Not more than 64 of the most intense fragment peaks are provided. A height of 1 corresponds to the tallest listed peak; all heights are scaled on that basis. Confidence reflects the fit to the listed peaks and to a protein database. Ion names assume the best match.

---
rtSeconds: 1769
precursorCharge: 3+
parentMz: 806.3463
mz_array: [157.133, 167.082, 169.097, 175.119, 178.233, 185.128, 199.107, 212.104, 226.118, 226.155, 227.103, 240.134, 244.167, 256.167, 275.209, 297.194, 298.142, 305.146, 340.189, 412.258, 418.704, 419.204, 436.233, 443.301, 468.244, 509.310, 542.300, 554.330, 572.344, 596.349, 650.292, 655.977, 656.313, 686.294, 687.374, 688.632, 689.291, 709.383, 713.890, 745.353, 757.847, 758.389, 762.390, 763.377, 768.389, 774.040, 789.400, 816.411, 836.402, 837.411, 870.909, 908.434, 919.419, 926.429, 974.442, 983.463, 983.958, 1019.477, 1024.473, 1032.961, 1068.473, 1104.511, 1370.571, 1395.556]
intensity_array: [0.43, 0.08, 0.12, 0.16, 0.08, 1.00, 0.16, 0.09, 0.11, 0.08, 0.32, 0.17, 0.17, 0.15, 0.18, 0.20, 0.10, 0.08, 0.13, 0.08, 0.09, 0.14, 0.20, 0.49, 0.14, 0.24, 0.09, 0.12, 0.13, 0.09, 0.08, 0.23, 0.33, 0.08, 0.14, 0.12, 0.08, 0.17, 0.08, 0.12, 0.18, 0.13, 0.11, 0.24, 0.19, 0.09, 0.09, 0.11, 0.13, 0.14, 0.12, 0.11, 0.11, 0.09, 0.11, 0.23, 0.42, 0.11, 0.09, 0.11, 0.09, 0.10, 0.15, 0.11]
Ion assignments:
y(2) +KK: 275.209
y(4) +PA: 443.301
y(5) +E: 572.344
y(6) +D: 687.374
y(7) +E: 816.411
b(2) +IA: 185.128
b(3) +A: 256.167
y(5)-H2O: 554.330
a(2): 157.133
internal AAP: 240.134
internal PAK: 297.194
internal APE: 298.142
internal PEL: 340.189
internal PELQ: 468.244
Interpretation: IAAPELQKGDS(ph)DS(ph)EEDEPAKK (90%)
Modifications: phosphorylation on S11 and phosphorylation on S13
Elemental formula: C94H155N25O45P2
Mass error: +3.6 ppm
Bonds covered: 7 of 20
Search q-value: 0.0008
Protein match: Papillary Renal Cell carcinoma (Translocation-associated) (Prcc, Q9EQC8)
Position in protein: 147-167

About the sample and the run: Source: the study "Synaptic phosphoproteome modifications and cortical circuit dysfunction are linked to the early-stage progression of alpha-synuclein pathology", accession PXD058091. Sample from Mus musculus. Recorded for this sample: strain: C57; material: sensorimotor cortex homogenate; treatment: monomeric alpha-synuclein (control); time: 3 months post-injection; extract: phosphopeptide enrichment (PolyMAC). Proteins were subjected to digestion with trypsin. The measurements used Orbitrap Fusion Lumos as the mass spectrometer and HCD for fragmentation.